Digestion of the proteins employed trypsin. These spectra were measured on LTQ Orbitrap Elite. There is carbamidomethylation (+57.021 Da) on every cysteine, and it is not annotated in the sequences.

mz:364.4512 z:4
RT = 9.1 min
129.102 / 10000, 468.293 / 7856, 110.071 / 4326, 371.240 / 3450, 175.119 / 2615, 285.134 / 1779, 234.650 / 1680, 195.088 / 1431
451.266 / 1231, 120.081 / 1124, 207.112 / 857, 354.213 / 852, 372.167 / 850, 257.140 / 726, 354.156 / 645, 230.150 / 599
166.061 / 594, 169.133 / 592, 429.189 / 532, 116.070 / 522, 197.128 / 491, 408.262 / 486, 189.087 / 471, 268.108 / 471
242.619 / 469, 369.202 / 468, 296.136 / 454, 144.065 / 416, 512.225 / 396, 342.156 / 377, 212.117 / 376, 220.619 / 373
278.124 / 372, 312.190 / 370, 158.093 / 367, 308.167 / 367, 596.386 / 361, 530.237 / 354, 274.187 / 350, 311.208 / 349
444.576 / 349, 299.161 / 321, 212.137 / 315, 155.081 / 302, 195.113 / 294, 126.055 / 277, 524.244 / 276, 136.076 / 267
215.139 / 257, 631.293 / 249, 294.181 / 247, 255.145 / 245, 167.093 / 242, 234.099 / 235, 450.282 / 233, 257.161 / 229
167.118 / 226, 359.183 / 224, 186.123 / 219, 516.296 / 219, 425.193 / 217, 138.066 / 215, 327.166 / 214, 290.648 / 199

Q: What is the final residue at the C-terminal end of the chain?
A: Arginine (R).

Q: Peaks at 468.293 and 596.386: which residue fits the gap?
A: It works out to 128.093, which fits lysine (K) (residue mass 128.095).

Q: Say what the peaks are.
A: y4 at 468.293, imm H at 110.071, y3 at 371.240, y1 at 175.119, internal-FH at 285.134, y4^2+ at 234.650, internal-HG at 195.088, y4-17 at 451.266, imm F at 120.081, a2 at 207.112, y3-17 at 354.213, b3 at 372.167, internal-FH-28 at 257.140, b3-18 at 354.156, internal-TK at 230.150, internal-PV-28 at 169.133, b4 at 429.189, internal-PV at 197.128, internal-HGT at 296.136, b5-18 at 512.225, internal-FHG at 342.156, internal-HGT-18 at 278.124, y1-17 at 158.093, y5 at 596.386, b5 at 530.237, y2 at 274.187, internal-TK-18 at 212.137, internal-PP at 195.113, internal-TL at 215.139, internal-PPV at 294.181, internal-HG-28 at 167.093, y4-18 at 450.282, y2-17 at 257.161, internal-PP-28 at 167.118, y3^2+ at 186.123

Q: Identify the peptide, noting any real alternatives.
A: SFHGTLDTKPPVR, firm, 99%

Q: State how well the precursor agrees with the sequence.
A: Computed m/z 364.4492, giving +5.4 ppm error.